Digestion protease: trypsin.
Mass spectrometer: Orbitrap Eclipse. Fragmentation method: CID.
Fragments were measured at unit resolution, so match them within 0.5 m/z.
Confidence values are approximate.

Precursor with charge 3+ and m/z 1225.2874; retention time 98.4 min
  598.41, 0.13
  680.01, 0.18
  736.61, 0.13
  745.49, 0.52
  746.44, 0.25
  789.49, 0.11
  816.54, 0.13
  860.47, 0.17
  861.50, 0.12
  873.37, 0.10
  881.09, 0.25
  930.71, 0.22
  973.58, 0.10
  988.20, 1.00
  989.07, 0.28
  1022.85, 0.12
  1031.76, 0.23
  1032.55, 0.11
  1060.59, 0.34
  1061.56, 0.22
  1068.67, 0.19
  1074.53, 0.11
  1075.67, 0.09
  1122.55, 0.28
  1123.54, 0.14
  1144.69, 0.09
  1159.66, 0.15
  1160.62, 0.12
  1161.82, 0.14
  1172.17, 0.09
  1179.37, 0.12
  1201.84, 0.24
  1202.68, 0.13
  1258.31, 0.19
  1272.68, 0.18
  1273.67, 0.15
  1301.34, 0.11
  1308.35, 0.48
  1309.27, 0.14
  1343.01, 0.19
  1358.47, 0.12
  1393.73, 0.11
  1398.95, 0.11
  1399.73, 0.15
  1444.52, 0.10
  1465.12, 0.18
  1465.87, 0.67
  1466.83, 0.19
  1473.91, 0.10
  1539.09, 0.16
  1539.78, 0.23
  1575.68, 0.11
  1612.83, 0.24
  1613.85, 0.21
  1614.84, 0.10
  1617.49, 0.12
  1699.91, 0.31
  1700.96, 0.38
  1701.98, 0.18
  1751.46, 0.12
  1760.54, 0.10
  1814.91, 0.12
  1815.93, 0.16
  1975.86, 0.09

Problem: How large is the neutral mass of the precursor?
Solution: Computed: 3672.840 Da. Method: (m/z − 1.00728) × 3.

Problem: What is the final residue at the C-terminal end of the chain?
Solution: R, that is, arginine.

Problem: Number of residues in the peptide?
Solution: 30 residues in total.

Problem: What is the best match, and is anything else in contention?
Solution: [TMTpro]-LGEGQFGEVHLC[Carbamidomethyl]EVDSPQDLVSLDFPLNVR
Posterior probability: 0.99
Competing matches: n/a

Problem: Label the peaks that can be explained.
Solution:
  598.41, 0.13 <y5>
  680.01, 0.18 <b10 2+>
  736.61, 0.13 <b11 2+>
  745.49, 0.52 <y6>
  746.44, 0.25 <y6 iso1>
  789.49, 0.11 <b5>
  816.54, 0.13 <b12 2+>
  860.47, 0.17 <y7>
  861.50, 0.12 <y7 iso1>
  873.37, 0.10 <?>
  881.09, 0.25 <b13 2+>
  930.71, 0.22 <b14 2+>
  973.58, 0.10 <y8>
  988.20, 1.00 <b15 2+>
  989.07, 0.28 <?>
  1022.85, 0.12 <?>
  1031.76, 0.23 <b16 2+>
  1032.55, 0.11 <?>
  1060.59, 0.34 <y9>
  1061.56, 0.22 <y9 iso1>
  1068.67, 0.19 <?>
  1074.53, 0.11 <?>
  1075.67, 0.09 <?>
  1122.55, 0.28 <b8>
  1123.54, 0.14 <b8 iso1>
  1144.69, 0.09 <?>
  1159.66, 0.15 <y10>
  1160.62, 0.12 <y10 iso1>
  1161.82, 0.14 <?>
  1172.17, 0.09 <?>
  1179.37, 0.12 <?>
  1201.84, 0.24 <b19 2+>
  1202.68, 0.13 <?>
  1258.31, 0.19 <b20 2+>
  1272.68, 0.18 <y11>
  1273.67, 0.15 <y11 iso1>
  1301.34, 0.11 <?>
  1308.35, 0.48 <?>
  1309.27, 0.14 <?>
  1343.01, 0.19 <?>
  1358.47, 0.12 <?>
  1393.73, 0.11 <?>
  1398.95, 0.11 <?>
  1399.73, 0.15 <?>
  1444.52, 0.10 <?>
  1465.12, 0.18 <b24 2+>
  1465.87, 0.67 <?>
  1466.83, 0.19 <?>
  1473.91, 0.10 <?>
  1539.09, 0.16 <b25 2+>
  1539.78, 0.23 <?>
  1575.68, 0.11 <?>
  1612.83, 0.24 <y14>
  1613.85, 0.21 <?>
  1614.84, 0.10 <?>
  1617.49, 0.12 <?>
  1699.91, 0.31 <y15>
  1700.96, 0.38 <b28 2+>
  1701.98, 0.18 <?>
  1751.46, 0.12 <?>
  1760.54, 0.10 <?>
  1814.91, 0.12 <y16>
  1815.93, 0.16 <?>
  1975.86, 0.09 <?>

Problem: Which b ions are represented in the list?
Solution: b5, b8, b10, b11, b12, b13, b14, b15, b16, b19, b20, b24, b25 and b28.

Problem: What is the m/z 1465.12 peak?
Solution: The signal at m/z 1465.12 is annotated b24 2+: the first 24 residues (LGEGQFGEVHLCEVDSPQDLVSLD), charge 2+.

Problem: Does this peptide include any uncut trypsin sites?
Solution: Count: 0.

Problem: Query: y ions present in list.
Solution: y5, y6, y7, y8, y9, y10, y11, y14, y15 and y16.